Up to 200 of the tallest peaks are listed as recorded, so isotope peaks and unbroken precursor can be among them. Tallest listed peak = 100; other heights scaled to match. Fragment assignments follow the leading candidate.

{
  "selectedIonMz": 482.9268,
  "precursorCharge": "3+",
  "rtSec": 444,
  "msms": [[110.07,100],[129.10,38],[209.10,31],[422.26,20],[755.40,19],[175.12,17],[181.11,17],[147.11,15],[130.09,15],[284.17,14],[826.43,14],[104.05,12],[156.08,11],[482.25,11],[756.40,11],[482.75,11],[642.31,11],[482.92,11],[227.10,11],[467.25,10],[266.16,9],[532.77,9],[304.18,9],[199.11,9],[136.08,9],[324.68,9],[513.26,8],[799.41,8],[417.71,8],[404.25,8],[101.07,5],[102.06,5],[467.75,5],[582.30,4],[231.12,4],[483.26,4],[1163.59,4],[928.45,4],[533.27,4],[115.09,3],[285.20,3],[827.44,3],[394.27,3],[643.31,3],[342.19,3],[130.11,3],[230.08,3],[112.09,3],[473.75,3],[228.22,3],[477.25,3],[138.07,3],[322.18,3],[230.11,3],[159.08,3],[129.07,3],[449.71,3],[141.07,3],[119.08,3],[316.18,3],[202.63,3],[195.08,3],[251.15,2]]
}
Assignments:
ion	m/z
y1	147.11
y2	284.17
y7	799.41
y8	928.45
y9 2+	513.26
b2	285.20
b3	422.26
b5 2+	324.68
b7 2+	417.71
b8 2+	467.25
b9 2+	532.77
b10	1163.59
b10 2+	582.30
y1-H2O	129.10
y1-NH3	130.09
y2-H2O	266.16
b3-H2O	404.25
b3-H2O 2+	202.63
b4-H2O 2+	251.15
b11-NH3 2+	642.31
a3	394.27
precursor-NH3 3+	477.25
precursor 3+	482.92
internal PE-CO	199.11
internal PE	227.10
imm E	102.06
imm M	104.05
imm H	110.07
imm R-NH3	112.09
y1-H2O iso1	130.11
b8 2+ iso1	467.75
precursor 3+ iso1	483.26
b9 2+ iso1	533.27
Possible peptides:
1) RKHPEADVMVHK (confidence 99%)
Error: +1.7 ppm
Intensity explained: 63%
From protein: Glutamate--tRNA ligase (gltX, Q1D8Y1)
Protein positions: 254-265
Precursor neutral mass: 1445.759 Da
Order taken from the database: R1-K2, A6-D7

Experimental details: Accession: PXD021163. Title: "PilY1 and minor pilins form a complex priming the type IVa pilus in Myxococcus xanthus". Sample source (organism): Myxococcus xanthus DK 1622. Sample conditions: strain: DK1622 derivative. The digestion used trypsin. For these measurements the instrument was Q Exactive.